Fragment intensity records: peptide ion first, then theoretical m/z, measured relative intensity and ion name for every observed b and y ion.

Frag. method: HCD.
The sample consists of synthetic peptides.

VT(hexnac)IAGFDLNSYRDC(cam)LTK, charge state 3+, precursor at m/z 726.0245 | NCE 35
147.113, 430 "y(1)"
248.160, 619 "y(2)"
521.275, 280 "y(4)"
635.316, 180 "y(10)++"
636.302, 200 "y(5)"
766.364, 170 "y(12)++"
792.414, 90 "b(6)"
794.875, 719 "y(13)++"
830.393, 999 "y(14)++"
886.935, 539 "y(15)++"
955.467, 210 "y(7)"
1042.499, 310 "y(8)"
1156.542, 579 "y(9)"
1269.626, 589 "y(10)"
1384.663, 599 "b(11)"
1531.721, 250 "y(12)"
1588.742, 529 "y(13)"
1659.780, 350 "y(14)"

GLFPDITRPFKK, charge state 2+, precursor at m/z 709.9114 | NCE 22
147.113, 80 "y(1)"
171.113, 50 "b(2)"
275.208, 20 "y(2)"
318.181, 120 "b(3)"
445.285, 20 "y(7)++"
519.329, 60 "y(4)"
530.261, 20 "b(5)"
551.324, 999 "y(9)++"
624.859, 440 "y(10)++"
636.859, 30 "b(11)++"
643.345, 30 "b(6)"
675.430, 20 "y(5)"
776.478, 50 "y(6)"
889.562, 60 "y(7)"
900.494, 60 "b(8)"
1004.589, 20 "y(8)"
1101.641, 290 "y(9)"
1144.615, 10 "b(10)"
1248.710, 20 "y(10)"
1272.710, 70 "b(11)"

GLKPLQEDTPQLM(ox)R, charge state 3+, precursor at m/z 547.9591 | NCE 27
171.113, 100 "b(2)"
175.119, 50 "y(1)"
299.208, 30 "b(3)"
319.205, 50 "b(6)++"
322.154, 90 "y(2)"
330.679, 999 "y(5)++"
381.202, 120 "y(6)++"
383.727, 20 "b(7)++"
435.238, 150 "y(3)"
441.240, 40 "b(8)++"
491.764, 180 "b(9)++"
509.345, 100 "b(5)"
563.297, 140 "y(4)"
637.403, 140 "b(6)"
660.350, 949 "y(5)"
672.335, 60 "y(11)++"
736.382, 120 "y(12)++"
761.397, 120 "y(6)"
766.446, 70 "b(7)"
876.424, 100 "y(7)"
881.473, 150 "b(8)"
982.520, 170 "b(9)"
1005.467, 80 "y(8)"

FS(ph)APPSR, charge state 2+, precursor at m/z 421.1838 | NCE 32
175.119, 130 "y(1)"
228.632, 460 "y(4)++"
262.151, 20 "y(2)"
315.074, 40 "b(2)"
359.204, 310 "y(3)"
456.257, 999 "y(4)"
527.294, 280 "y(5)"
694.292, 20 "y(6)"

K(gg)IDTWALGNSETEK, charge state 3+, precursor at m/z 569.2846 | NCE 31
147.113, 60 "y(1)"
276.155, 40 "y(2)"
354.164, 10 "y(6)++"
356.229, 40 "b(2)"
377.203, 140 "y(3)"
379.695, 80 "b(5)++"
415.214, 40 "b(6)++"
439.217, 80 "y(8)++"
471.256, 50 "b(3)"
506.246, 50 "y(4)"
572.304, 130 "b(4)"
593.278, 150 "y(5)"
707.321, 220 "y(6)"
758.383, 220 "b(5)"
764.342, 999 "y(7)"
829.420, 500 "b(6)"
877.426, 300 "y(8)"
942.504, 20 "b(7)"
948.463, 90 "y(9)"

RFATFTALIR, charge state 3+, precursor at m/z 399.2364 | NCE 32
175.119, 999 "y(1)"
201.147, 20 "y(3)++"
288.203, 450 "y(2)"
304.177, 120 "b(2)"
362.692, 20 "b(6)++"
375.214, 400 "b(3)"
401.287, 809 "y(3)"
472.324, 889 "y(4)"
476.262, 759 "b(4)"
573.372, 569 "y(5)"
623.330, 400 "b(5)"
720.440, 60 "y(6)"
724.378, 70 "b(6)"
795.415, 40 "b(7)"